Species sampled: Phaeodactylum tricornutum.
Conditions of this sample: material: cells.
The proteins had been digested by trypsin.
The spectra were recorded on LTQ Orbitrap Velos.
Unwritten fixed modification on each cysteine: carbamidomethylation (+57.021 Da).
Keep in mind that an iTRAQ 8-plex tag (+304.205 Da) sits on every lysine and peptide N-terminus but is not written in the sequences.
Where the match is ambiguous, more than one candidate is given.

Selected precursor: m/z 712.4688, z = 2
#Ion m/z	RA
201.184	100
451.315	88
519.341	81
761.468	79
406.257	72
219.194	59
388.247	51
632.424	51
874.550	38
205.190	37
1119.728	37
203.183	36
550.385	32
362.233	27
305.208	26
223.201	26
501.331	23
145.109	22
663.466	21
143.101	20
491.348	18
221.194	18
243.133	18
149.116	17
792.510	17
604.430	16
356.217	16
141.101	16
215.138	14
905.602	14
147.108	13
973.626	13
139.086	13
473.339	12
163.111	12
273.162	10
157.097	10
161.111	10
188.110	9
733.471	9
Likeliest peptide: TLIELVK
Posterior probability: 99%
Other candidates: none
Modified residues: only the fixed ones
Formula: C52[13C]14H118N14[15N]2O17
Calculated mass: 1422.9271 Da
Explained intensity: 56%
Measured neutral mass: 1422.923 Da
Residues the ladder does not order: none
Peaks accounted for: 451.315 y1+, 550.385 y2+, 663.466 y3+, 792.510 y4+, 905.602 y5+, 406.257 b1+, 519.341 b2+, 632.424 b3+, 761.468 b4+, 874.550 b5+, 973.626 b6+, 388.247 y4-NH3++, 501.331 b2-H2O+, 491.348 a2+, 604.430 a3+, 733.471 a4+, 215.138 internal-IE-CO, 243.133 internal-IE, 356.217 internal-LIE